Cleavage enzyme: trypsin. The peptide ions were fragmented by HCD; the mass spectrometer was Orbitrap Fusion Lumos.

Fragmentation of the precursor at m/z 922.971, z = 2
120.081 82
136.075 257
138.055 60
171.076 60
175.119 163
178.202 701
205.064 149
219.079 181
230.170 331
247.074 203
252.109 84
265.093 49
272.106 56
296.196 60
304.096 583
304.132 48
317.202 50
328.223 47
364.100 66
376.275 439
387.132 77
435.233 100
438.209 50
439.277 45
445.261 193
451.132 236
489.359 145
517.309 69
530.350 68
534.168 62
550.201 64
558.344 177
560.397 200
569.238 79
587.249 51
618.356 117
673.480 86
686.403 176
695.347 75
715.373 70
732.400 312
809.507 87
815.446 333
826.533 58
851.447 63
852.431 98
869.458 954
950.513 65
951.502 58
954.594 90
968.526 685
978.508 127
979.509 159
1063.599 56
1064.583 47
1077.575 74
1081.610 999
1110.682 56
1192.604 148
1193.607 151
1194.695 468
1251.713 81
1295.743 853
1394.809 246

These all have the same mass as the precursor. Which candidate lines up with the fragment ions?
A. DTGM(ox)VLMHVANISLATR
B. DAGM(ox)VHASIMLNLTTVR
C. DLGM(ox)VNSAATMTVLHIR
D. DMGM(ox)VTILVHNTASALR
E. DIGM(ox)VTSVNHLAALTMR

D, i.e. DMGM(ox)VTILVHNTASALR. Ion types: b and y; matched: 2 for A, 1 for B, 1 for C, 15 for D and 1 for E.

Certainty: very strong, 99%
Peaks accounted for:
175.119 y1
517.309 y5
618.356 y6
732.400 y7
869.458 y8
435.233 y8++
968.526 y9
1081.610 y10
1194.695 y11
1295.743 y12
1394.809 y13
247.074 b2
304.096 b3
451.132 b4
550.201 b5
715.373 y7-NH3
851.447 y8-H2O
852.431 y8-NH3
950.513 y9-H2O
951.502 y9-NH3
1063.599 y10-H2O
1064.583 y10-NH3
387.132 b4-CH4SO
587.249 b6-CH4SO
219.079 a2
205.064 int GM(ox)
252.109 int HN
304.132 int GM(ox)V
328.223 int TIL